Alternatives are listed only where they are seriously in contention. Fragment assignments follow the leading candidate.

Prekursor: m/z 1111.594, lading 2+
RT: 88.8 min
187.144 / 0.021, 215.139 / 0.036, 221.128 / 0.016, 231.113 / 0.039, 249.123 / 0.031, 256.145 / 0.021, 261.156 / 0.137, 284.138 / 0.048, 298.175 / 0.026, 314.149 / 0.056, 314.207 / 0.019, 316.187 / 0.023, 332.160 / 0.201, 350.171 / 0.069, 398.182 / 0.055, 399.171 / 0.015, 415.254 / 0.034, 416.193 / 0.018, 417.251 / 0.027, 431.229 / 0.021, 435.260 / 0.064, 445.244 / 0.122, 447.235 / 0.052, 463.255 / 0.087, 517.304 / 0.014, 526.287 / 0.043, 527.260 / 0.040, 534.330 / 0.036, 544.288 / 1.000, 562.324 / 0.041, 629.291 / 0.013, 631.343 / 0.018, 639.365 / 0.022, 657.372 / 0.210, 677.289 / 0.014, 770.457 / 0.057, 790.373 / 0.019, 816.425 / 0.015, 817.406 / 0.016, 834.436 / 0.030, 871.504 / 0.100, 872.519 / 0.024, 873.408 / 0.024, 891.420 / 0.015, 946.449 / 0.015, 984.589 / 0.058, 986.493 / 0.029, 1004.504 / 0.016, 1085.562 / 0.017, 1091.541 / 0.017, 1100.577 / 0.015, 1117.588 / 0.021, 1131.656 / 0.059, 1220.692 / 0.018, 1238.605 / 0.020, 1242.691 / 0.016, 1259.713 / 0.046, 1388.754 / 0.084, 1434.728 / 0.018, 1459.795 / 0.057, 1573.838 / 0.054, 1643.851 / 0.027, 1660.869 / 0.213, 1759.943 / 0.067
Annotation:
261.156 → y2
447.235 → y3
544.288 → y4
657.372 → y5
770.457 → y6
871.504 → y7
984.589 → y8
1131.656 → y9
1259.713 → y10
1388.754 → y11
1459.795 → y12
1573.838 → y13
1660.869 → y14
1759.943 → y15
249.123 → b2
350.171 → b3
463.255 → b4
562.324 → b5
834.436 → b8
1091.541 → b10
1238.605 → b11
527.260 → y4-NH3
1242.691 → y10-NH3
1643.851 → y14-NH3
231.113 → b2-H2O
332.160 → b3-H2O
445.244 → b4-H2O
631.343 → b6-H2O
816.425 → b8-H2O
817.406 → b8-NH3
946.449 → b9-NH3
1434.728 → b13-H2O
221.128 → a2
435.260 → a4
534.330 → a5
187.144 → int. TL-CO
215.139 → int. TL
256.145 → int. PW-CO
284.138 → int. PW
298.175 → int. TTL-H2O
314.207 → int. TLV
316.187 → int. TTL
398.182 → int. PWN
415.254 → int. TTLV
Top candidate: FTTLVSNAEQFLTLLPWNK
Posterior probability: 0.99
Mods: none | Calculated mass: 2221.1783 Da | Bond coverage: 16 of 18 | Organism: Psylliodes chrysocephalus | Order taken from the database: F1-T2, N18-K19

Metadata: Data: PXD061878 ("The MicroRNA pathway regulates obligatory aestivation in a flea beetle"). The sample is from Psylliodes chrysocephalus. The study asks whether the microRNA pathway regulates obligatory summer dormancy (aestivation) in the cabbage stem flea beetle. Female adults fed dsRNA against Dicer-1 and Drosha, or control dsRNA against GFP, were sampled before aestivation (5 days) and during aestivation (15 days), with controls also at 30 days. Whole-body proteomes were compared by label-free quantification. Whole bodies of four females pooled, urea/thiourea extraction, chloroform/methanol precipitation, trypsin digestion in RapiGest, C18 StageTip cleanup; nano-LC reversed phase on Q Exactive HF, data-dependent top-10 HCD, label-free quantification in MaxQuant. The sample: material: whole body, adult females (pool of 4). The proteins underwent trypsin digestion. Dissociation method: HCD.